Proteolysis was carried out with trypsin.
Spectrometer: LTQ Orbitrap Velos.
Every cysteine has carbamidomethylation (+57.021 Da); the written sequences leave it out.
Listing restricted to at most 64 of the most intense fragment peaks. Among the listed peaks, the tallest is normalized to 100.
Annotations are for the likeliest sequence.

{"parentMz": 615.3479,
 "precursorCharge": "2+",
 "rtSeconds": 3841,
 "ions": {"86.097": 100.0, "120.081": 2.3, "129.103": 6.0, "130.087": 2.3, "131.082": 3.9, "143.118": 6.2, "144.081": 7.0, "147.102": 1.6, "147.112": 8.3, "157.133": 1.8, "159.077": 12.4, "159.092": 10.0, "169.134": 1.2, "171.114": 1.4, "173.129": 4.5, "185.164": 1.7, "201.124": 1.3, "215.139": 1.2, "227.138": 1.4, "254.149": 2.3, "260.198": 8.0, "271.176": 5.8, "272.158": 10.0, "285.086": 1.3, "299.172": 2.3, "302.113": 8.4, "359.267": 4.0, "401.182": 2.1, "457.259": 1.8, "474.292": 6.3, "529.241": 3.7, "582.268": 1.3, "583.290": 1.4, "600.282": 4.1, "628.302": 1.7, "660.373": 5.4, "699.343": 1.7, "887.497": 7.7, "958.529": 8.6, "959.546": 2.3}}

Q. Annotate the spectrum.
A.
- 147.11: y1
- 260.20: y2
- 359.27: y3
- 474.29: y4
- 660.37: y5
- 887.50: y8
- 958.53: y9
- 159.08: b2
- 272.16: b3
- 129.10: y1-H2O
- 130.09: y1-NH3
- 457.26: y4-NH3
- 254.15: b3-H2O
- 131.08: a2
- 143.12: int(GI-CO)
- 171.11: int(GI)
- 299.17: int(GIAG)
- 302.11: int(WD)
- 401.18: int(WDV)
- 86.10: L/I immonium
- 159.09: W immonium

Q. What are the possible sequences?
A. TGIAGGLWDVLK 99%

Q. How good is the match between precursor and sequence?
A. Calculated m/z 615.3481 implies an error of -0.3 ppm.

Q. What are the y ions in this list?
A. y1, y2, y3, y4, y5, y8 and y9.

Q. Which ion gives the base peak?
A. m/z 86.097 = L/I immonium; the immonium ion of leucine or isoleucine.

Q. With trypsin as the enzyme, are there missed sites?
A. No, none.